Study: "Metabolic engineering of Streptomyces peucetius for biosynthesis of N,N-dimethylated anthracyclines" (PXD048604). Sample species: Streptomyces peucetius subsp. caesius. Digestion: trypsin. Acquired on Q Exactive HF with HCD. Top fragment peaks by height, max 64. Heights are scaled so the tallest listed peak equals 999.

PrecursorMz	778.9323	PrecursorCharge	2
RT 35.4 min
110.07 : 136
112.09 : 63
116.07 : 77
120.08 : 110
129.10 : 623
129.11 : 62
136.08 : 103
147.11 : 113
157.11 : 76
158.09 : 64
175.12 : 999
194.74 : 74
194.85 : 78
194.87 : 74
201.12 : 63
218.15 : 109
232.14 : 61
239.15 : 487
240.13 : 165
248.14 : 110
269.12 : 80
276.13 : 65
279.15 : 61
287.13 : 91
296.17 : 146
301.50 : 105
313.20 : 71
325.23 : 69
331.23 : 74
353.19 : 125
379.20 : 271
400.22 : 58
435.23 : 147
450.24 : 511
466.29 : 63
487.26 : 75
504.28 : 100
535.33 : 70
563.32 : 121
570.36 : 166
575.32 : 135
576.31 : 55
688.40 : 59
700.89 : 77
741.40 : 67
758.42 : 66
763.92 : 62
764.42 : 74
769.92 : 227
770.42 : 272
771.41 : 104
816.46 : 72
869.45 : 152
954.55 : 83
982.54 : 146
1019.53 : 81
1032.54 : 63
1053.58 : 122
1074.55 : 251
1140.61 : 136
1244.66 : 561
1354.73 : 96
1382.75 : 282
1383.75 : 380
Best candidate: (cam)-VRGLGSNQIASLER (confidence 80%)
Ions assigned: y1 at 175.12; y4 at 504.28; y5 at 575.32; y6 at 688.40; y7 at 816.46; y10 at 1074.55; y12 at 1244.66; y13^2+ at 700.89; b2 at 313.20; b7 at 741.40; b8 at 869.45; b8^2+ at 435.23; b9 at 982.54; b10 at 1053.58; b11 at 1140.61; b13 at 1382.75; y1-H2O at 157.11; y1-NH3 at 158.09; y2-NH3 at 287.13; y3-NH3 at 400.22; y4-NH3 at 487.26; y13-NH3 at 1383.75; b2-NH3 at 296.17; b3-NH3 at 353.19; a1 at 129.10; a9 at 954.55; precursor-H2O^2+ at 769.92; precursor-NH3^2+ at 770.42; SL internal at 201.12; imm R-NH3 at 112.09; imm R at 129.11